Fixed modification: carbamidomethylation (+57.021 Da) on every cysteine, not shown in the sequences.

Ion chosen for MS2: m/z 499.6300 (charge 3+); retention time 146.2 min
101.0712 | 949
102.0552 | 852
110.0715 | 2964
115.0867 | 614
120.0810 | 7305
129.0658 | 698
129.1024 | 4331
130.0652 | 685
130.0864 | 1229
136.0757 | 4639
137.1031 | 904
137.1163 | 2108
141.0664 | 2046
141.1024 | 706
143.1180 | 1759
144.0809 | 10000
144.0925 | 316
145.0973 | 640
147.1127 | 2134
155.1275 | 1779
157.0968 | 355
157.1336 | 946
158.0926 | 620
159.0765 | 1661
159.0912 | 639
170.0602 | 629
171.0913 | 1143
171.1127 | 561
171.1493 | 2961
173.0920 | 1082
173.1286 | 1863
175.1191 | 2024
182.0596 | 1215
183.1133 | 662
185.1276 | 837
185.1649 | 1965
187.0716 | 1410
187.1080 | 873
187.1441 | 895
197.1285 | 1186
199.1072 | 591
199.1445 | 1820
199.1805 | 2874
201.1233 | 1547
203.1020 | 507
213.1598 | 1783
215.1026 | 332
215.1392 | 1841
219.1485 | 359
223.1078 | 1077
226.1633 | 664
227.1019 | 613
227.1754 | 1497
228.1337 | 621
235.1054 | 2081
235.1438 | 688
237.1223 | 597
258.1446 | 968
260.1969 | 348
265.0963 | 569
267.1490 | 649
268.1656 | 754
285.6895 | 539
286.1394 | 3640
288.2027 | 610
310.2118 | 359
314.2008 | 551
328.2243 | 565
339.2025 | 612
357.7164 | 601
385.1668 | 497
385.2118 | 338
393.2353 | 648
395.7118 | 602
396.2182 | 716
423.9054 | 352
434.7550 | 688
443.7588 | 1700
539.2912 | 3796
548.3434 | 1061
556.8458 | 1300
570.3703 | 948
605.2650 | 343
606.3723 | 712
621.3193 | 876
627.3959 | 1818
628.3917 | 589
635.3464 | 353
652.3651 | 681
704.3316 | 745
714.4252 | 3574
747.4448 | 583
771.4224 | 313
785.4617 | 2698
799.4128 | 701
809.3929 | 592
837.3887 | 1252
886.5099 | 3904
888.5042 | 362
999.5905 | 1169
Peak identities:
158.0926	y1-17
159.0765	a2
175.1191	y1
187.0716	b2
258.1446	a3
268.1656	internal PAV
285.6895	y5(2+)
286.1394	b3
310.2118	internal LLT-18
314.2008	y6(2+)
328.2243	internal LLT
357.7164	y7(2+)
385.2118	b4
393.2353	y8(2+)
434.7550	y9-18(2+)
443.7588	y9(2+)
556.8458	y11(2+)
570.3703	y5
606.3723	y12(2+)
627.3959	y6
714.4252	y7
785.4617	y8
886.5099	y9
999.5905	y10
Match: ADVVLLTASGPAVKR
Reliability: 99%
Theoretical neutral mass: 1495.8722 Da
Precursor mass error: -2.7 ppm
Share of listed intensity explained: 25%
Protein match: L-amino-acid oxidase (IL4I1, Q96RQ9)
Location: 315-329

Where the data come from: Species of origin: Homo sapiens. The sample: material: formalin-fixed paraffin-embedded tumor tissue; clinical group: diffuse large B-cell lymphoma; mixed: patient tumor and super-SILAC cell line standard; extract: tryptic peptides, strong anion exchange fractionation. The sample was digested using trypsin. Fragmentation = HCD.